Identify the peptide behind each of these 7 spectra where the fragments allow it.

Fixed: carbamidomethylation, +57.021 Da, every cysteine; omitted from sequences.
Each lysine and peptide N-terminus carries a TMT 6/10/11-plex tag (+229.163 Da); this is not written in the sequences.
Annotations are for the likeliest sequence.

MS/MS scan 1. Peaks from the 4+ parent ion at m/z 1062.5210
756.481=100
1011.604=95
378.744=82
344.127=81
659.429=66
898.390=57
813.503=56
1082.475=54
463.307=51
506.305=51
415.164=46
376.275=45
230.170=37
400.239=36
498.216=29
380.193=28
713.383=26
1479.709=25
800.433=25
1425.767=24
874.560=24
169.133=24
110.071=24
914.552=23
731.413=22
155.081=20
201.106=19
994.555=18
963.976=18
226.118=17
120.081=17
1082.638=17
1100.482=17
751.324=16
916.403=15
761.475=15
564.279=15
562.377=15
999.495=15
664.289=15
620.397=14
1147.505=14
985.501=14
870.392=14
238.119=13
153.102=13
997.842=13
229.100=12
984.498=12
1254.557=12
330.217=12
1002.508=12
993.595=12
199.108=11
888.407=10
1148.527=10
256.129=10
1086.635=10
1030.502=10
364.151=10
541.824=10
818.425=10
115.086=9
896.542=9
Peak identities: {"376.28": "y1+", "463.31": "y2+", "562.38": "y3+", "659.43": "y4+", "330.22": "y4++", "756.48": "y5+", "378.74": "y5++", "813.50": "y6+", "914.55": "y7+", "1011.60": "y8+", "506.31": "y8++", "1082.64": "y9+", "541.82": "y9++", "1425.77": "y12+", "713.38": "y12++", "498.22": "b2+", "916.40": "b6+", "1100.48": "b8+", "1254.56": "b10+", "896.54": "y7-H2O+", "993.60": "y8-H2O+", "984.50": "y17-NH3++", "400.24": "b2-H3PO4+", "664.29": "b4-H2O+", "751.32": "b5-H2O+", "818.43": "b6-H3PO4+", "898.39": "b6-H2O+", "1002.51": "b8-H3PO4+", "1082.48": "b8-H2O+", "888.41": "a6+", "155.08": "PG internal", "199.11": "PT internal", "201.11": "PM-CO internal", "226.12": "PQ internal", "229.10": "PM internal", "238.12": "PTG-H2O internal", "256.13": "PTG internal", "344.13": "PMD internal", "364.15": "TFD internal", "380.19": "PGPQ internal", "415.16": "PMDA internal", "564.28": "PSPGPQ internal", "120.08": "imm F", "230.17": "cleaved tag"}
First choice: TS(ph)PSSFPSPGPQPSGPSWTATFDPVPMDAPTGPPVSK
Probability correct: 0.85
Runners-up: T(ph)SPSSFPSPGPQPSGPSWTATFDPVPMDAPTGPPVSK, 0.05

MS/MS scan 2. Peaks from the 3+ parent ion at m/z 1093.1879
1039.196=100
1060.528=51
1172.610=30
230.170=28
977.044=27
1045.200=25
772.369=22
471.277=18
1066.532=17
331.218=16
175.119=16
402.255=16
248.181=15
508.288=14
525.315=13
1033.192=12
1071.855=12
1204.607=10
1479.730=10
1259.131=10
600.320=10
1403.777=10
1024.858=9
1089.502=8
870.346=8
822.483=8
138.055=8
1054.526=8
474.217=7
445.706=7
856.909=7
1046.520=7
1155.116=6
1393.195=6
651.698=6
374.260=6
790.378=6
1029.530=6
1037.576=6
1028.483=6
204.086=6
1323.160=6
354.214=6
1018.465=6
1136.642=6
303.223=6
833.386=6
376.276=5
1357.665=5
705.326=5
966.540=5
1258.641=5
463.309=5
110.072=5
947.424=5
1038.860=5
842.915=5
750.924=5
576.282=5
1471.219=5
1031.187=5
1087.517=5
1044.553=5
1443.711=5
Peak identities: {"175.12": "y1+", "525.32": "y5+", "822.48": "y8+", "966.54": "y10+", "1037.58": "y11+", "1136.64": "y12+", "1204.61": "y28++", "331.22": "b1+", "402.26": "b2+", "870.35": "b6+", "354.21": "y3-NH3+", "508.29": "y5-NH3+", "1172.61": "y28-CH4SO++", "471.28": "b3-H3PO4+", "600.32": "b4-H3PO4+", "772.37": "b6-H3PO4+", "1028.48": "b10-H3PO4+", "856.91": "b19-H3PO4++", "303.22": "a1+", "374.26": "a2+", "1060.53": "parent-H3PO4+++", "1071.86": "parent-CH4SO+++", "1087.52": "parent-NH3+++", "230.17": "cleaved tag"}
First choice: TAS(ph)EGDGGAAGGAGTAGGRPM(ox)SVAGSPLSPGPVR
Probability correct: 0.90

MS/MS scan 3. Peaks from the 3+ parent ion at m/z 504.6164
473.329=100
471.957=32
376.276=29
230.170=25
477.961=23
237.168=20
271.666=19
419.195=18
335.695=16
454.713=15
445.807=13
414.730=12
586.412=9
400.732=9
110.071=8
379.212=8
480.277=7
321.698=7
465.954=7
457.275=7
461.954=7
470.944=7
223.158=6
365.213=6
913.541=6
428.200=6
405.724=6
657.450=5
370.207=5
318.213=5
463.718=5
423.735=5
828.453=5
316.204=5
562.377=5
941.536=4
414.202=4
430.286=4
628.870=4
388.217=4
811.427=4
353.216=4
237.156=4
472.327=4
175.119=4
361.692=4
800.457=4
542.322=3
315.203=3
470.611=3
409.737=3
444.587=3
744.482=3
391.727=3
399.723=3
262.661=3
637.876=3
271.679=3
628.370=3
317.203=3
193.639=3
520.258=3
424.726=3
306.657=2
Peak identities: {"376.28": "y1+", "473.33": "y2+", "237.17": "y2++", "586.41": "y3+", "657.45": "y4+", "744.48": "y5+", "193.64": "b1++", "237.16": "b2++", "428.20": "b5++", "463.72": "b6++", "520.26": "b7++", "542.32": "b3-H3PO4+", "271.67": "b3-H3PO4++", "335.70": "b4-H3PO4++", "379.21": "b5-H3PO4++", "419.20": "b5-H2O++", "828.45": "b6-H3PO4+", "414.73": "b6-H3PO4++", "454.71": "b6-H2O++", "941.54": "b7-H3PO4+", "471.96": "parent-H3PO4+++", "230.17": "cleaved tag"}
First choice: RSS(ph)QSALPK
Probability correct: 0.85
Runners-up: RS(ph)SQSALPK, 0.10

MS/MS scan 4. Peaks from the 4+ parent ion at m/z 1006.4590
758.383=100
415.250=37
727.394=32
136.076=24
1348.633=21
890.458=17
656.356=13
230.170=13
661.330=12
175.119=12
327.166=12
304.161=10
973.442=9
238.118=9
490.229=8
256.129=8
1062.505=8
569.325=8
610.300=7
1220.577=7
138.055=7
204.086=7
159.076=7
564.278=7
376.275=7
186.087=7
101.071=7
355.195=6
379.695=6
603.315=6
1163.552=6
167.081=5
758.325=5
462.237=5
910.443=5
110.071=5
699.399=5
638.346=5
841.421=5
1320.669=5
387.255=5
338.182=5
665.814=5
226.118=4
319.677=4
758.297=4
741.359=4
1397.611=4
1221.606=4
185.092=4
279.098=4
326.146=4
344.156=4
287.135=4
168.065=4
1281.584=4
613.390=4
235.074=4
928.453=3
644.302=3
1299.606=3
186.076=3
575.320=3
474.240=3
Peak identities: {"175.12": "y1+", "304.16": "y2+", "564.28": "y4+", "661.33": "y5+", "758.38": "y6+", "379.70": "y6++", "415.25": "b2+", "569.33": "b4+", "656.36": "b5+", "727.39": "b6+", "890.46": "b7+", "1062.51": "b9+", "1163.55": "b10+", "1220.58": "b11+", "1348.63": "b12+", "287.14": "y2-NH3+", "644.30": "y5-NH3+", "741.36": "y6-NH3+", "841.42": "y7-H3PO4+", "928.45": "y8-H3PO4+", "638.35": "b5-H2O+", "387.26": "a2+", "699.40": "a6+", "159.08": "SA internal", "167.08": "PS-H2O internal", "185.09": "PS internal", "186.09": "GQ internal", "226.12": "QP internal", "235.07": "SM(ox) internal", "238.12": "PSA-H2O internal", "256.13": "PSA internal", "279.10": "YD internal", "327.17": "PSAA internal", "344.16": "GTGQ internal", "490.23": "PSAAY internal", "603.32": "PSAAYL internal", "101.07": "imm Q", "136.08": "imm Y", "230.17": "cleaved tag"}
First choice: GQPGSAYDGTGQPSAAYLSM(ox)SQGAVANANST(ph)PPPYER
Probability correct: 0.60
Runners-up: GQPGSAYDGTGQPSAAYLSM(ox)SQGAVANANS(ph)TPPPYER, 0.10; GQPGSAYDGTGQPSAAYLSM(ox)S(ph)QGAVANANSTPPPYER, 0.05; GQPGSAYDGTGQPSAAYLS(ph)M(ox)SQGAVANANSTPPPYER, 0.05

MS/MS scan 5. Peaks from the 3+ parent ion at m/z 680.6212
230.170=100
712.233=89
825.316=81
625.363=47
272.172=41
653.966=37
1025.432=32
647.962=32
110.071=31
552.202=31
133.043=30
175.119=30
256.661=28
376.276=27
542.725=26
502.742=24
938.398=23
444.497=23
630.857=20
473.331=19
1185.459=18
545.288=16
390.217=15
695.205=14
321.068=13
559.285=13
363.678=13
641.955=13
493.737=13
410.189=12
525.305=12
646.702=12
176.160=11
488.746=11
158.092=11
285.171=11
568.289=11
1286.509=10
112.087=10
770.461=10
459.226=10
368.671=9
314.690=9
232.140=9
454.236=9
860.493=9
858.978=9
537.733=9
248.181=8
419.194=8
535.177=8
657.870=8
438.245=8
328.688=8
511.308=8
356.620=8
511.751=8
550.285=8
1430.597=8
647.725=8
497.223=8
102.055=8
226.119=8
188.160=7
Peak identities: {"175.12": "y1+", "232.14": "y2+", "552.20": "y4+", "712.23": "y5+", "356.62": "y5++", "825.32": "y6+", "938.40": "y7+", "1025.43": "y8+", "1185.46": "y9+", "1286.51": "y10+", "158.09": "y1-NH3+", "535.18": "y4-NH3+", "695.21": "y5-NH3+", "256.66": "b3-H3PO4++", "285.17": "b4-H3PO4++", "328.69": "b5-H3PO4++", "368.67": "b5-H2O++", "419.19": "b6-H2O++", "459.23": "b7-H3PO4++", "502.74": "b8-H3PO4++", "542.73": "b8-H2O++", "559.29": "b9-H3PO4++", "647.96": "parent-H3PO4+++", "321.07": "CC internal", "112.09": "imm R-NH3", "133.04": "imm C(cam)", "230.17": "cleaved tag"}
First choice: RGS(ph)GSTCSLLCCCGR
Probability correct: 0.98

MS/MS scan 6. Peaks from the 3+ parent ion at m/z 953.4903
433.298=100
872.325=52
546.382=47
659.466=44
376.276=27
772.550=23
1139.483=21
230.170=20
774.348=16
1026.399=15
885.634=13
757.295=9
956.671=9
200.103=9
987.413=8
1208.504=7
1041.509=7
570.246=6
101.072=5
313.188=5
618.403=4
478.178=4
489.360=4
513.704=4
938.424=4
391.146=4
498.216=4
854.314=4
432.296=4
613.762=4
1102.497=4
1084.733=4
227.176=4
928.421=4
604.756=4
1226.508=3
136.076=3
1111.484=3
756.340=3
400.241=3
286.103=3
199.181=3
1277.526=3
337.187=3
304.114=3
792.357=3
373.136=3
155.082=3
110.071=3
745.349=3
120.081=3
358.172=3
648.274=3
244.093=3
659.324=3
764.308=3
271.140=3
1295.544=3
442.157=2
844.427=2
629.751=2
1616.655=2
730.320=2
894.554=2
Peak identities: {"376.28": "y1+", "433.30": "y2+", "546.38": "y3+", "659.47": "y4+", "772.55": "y5+", "885.63": "y6+", "956.67": "y7+", "1084.73": "y8+", "498.22": "b2+", "757.30": "b5+", "872.33": "b6+", "1026.40": "b8+", "1139.48": "b9+", "1226.51": "b10+", "1616.66": "b14+", "400.24": "b2-H3PO4+", "659.32": "b5-H3PO4+", "774.35": "b6-H3PO4+", "854.31": "b6-H2O+", "928.42": "b8-H3PO4+", "1041.51": "b9-H3PO4+", "1208.50": "b10-H2O+", "1295.54": "b11-H2O+", "1111.48": "a9+", "155.08": "PG internal", "199.18": "LI-CO internal", "200.10": "AQ internal", "227.18": "LI internal", "271.14": "AQA internal", "286.10": "STD-H2O internal", "304.11": "STD internal", "313.19": "QAL internal", "358.17": "SAQA internal", "391.15": "SSTD internal", "101.07": "imm Q", "230.17": "cleaved tag"}
First choice: TS(ph)GSDDPGLSSSTDSAQALILLGK
Probability correct: 0.50
Runners-up: T(ph)SGSDDPGLSSSTDSAQALILLGK, 0.40; TSGS(ph)DDPGLSSSTDSAQALILLGK, 0.10

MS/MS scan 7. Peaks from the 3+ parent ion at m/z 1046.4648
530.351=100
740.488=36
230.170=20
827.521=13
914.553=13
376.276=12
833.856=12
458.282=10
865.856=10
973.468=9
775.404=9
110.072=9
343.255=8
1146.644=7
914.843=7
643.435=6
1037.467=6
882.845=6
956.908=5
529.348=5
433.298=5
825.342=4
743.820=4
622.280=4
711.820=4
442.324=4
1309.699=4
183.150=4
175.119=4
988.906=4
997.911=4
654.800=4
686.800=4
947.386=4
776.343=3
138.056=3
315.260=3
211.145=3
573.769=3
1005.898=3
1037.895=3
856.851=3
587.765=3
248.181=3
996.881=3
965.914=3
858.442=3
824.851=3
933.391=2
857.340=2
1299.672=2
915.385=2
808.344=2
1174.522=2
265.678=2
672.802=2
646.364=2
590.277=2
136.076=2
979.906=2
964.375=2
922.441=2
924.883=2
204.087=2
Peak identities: {"376.28": "y1+", "433.30": "y2+", "530.35": "y3+", "265.68": "y3++", "643.44": "y4+", "740.49": "y5+", "827.52": "y6+", "914.55": "y7+", "1146.64": "y9+", "1309.70": "y10+", "343.26": "b1+", "458.28": "b2+", "646.36": "b4+", "775.40": "b5+", "922.44": "b6+", "1037.47": "b7+", "1174.52": "b8+", "587.77": "b8++", "914.84": "b13++", "858.44": "b6-CH4SO+", "973.47": "b7-CH4SO+", "622.28": "b9-H3PO4++", "686.80": "b10-H3PO4++", "743.82": "b11-H3PO4++", "808.34": "b12-H3PO4++", "865.86": "b13-H3PO4++", "947.39": "b14-H3PO4++", "997.91": "b15-H3PO4++", "1037.90": "b15-H2O++", "315.26": "a1+", "183.15": "PL-CO internal", "211.15": "PL internal", "110.07": "imm H", "136.08": "imm Y", "230.17": "cleaved tag"}
First choice: LDSTEM(ox)DHS(ph)ENEDYTMSSPLPGK
Probability correct: 0.99

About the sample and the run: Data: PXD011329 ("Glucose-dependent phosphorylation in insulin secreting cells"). The sample analysed here came from Rattus norvegicus. The study asks how glucose stimulation changes protein phosphorylation and kinase activity over time in insulin-secreting rat beta-cells. INS-1E cells were exposed to high glucose (16.7 mM) or kept at low glucose (2.5 mM) for 5, 30 and 60 min. Samples were TMT10plex-multiplexed, so each run holds several conditions, and both phospho-enriched and non-enriched fractions were analysed. The proteins underwent trypsin digestion. Tandem mass spectra were obtained on LTQ Orbitrap Elite.